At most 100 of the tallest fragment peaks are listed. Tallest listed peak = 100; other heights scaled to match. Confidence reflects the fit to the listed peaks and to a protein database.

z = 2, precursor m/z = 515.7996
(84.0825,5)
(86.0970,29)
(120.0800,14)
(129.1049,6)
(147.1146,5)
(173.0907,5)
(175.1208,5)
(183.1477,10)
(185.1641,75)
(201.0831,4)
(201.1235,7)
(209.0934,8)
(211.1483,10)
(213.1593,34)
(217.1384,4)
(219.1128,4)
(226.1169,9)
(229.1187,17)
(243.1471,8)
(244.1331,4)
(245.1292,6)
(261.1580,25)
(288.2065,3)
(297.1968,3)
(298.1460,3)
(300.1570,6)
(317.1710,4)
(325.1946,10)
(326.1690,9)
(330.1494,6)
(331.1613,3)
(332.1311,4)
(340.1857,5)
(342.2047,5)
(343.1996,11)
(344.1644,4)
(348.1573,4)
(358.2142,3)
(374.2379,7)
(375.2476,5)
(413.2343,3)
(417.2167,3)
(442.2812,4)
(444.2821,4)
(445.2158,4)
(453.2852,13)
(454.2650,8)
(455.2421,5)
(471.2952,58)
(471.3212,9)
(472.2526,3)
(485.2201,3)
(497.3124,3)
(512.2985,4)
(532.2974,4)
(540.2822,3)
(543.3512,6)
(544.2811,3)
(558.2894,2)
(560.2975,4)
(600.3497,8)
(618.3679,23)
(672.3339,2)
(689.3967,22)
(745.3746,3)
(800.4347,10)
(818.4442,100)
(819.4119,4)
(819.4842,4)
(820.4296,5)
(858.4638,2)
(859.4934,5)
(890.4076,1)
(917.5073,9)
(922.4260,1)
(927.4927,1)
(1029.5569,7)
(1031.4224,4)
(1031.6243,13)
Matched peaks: 147.1146 = y1 +K, 261.1580 = y2 +N, 374.2379 = y3 +I, 471.2952 = y4 +P, 618.3679 = y5 +F, 689.3967 = y6 +A, 818.4442 = y7 +E, 917.5073 = y8 +V, 213.1593 = b2 +LV, 342.2047 = b3 +E, 413.2343 = b4 +A, 560.2975 = b5 +F, 243.1471 = y2-H2O, 244.1331 = y2-NH3, 453.2852 = y4-H2O, 454.2650 = y4-NH3, 800.4347 = y7-H2O, 185.1641 = a2, 201.1235 = internal-VE-CO, 219.1128 = internal-AF, 229.1187 = internal-VE, 245.1292 = internal-FP, 300.1570 = internal-VEA, 348.1573 = internal-EAF, 358.2142 = internal-FPI, 472.2526 = internal-FPIN, 86.0970 = Imm-L/I, 120.0800 = Imm-F
Best candidate: LVEAFPINK [firm, 99%]
Bond coverage: 8 of 8
Protein's organism: Schistosoma haematobium
Neutral mass: 1029.585 Da
Residues the ladder does not order: none

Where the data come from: Derived from Schistosoma haematobium. Sample conditions: run type: fraction series; strain: Egyptian strain; extract: OFFGEL fraction, trypsin digest; fraction: 11. Protein digestion was performed with trypsin. MS/MS acquired on TripleTOF 5600.